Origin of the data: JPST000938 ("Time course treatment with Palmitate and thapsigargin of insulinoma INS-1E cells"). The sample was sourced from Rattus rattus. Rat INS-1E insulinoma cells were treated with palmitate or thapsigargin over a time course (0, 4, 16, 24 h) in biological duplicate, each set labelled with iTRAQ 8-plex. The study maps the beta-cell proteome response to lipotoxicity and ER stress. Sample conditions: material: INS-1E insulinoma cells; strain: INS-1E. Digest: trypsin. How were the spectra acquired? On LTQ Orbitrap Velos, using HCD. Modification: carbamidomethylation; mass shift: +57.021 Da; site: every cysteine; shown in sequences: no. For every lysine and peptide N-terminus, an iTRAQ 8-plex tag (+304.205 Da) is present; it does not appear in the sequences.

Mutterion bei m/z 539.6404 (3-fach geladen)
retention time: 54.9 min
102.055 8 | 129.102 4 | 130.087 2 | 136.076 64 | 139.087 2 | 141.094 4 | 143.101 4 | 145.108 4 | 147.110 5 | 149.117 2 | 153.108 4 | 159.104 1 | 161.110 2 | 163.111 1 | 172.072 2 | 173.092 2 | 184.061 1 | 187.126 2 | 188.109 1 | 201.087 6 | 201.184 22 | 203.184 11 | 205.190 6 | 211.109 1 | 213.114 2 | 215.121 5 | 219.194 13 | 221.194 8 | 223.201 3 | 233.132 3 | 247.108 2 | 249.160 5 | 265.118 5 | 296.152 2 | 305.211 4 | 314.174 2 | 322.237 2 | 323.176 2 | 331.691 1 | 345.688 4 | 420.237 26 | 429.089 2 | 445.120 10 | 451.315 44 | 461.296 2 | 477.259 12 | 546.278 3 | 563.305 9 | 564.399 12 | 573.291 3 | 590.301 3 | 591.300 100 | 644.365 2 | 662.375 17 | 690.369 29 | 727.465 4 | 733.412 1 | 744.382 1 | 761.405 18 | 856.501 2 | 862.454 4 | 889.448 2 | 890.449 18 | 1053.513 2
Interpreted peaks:
  451.315 y1 +K
  564.399 y2 +L
  727.465 y3 +Y
  856.501 y4 +E
  420.237 b1 +D
  477.259 b2 +G
  591.300 b3 +N
  690.369 b4 +V
  761.405 b5 +A
  890.449 b6 +E
  1053.513 b7 +Y
  573.291 b3-H2O
  744.382 b5-NH3
  563.305 a3
  662.375 a4
  733.412 a5
  862.454 a6
  172.072 internal-GN
  173.092 internal-AE-CO
  201.087 internal-AE
  102.055 immonium E
  136.076 immonium Y
  305.211 cleaved tag
Call: DGNVAEYLK
Match confidence: secure, 99%
Molecular formula: C58[13C]14H117N17[15N]2O22
Calculated mass: 1615.9031 Da
Error: -2.3 ppm
Intensity explained: 71%
Protein match: Transmembrane and coiled-coil domain family 3 (Tmcc3, A0ABK0LNJ4)
Precursor neutral mass: 1615.899 Da
Order not shown by the fragments: none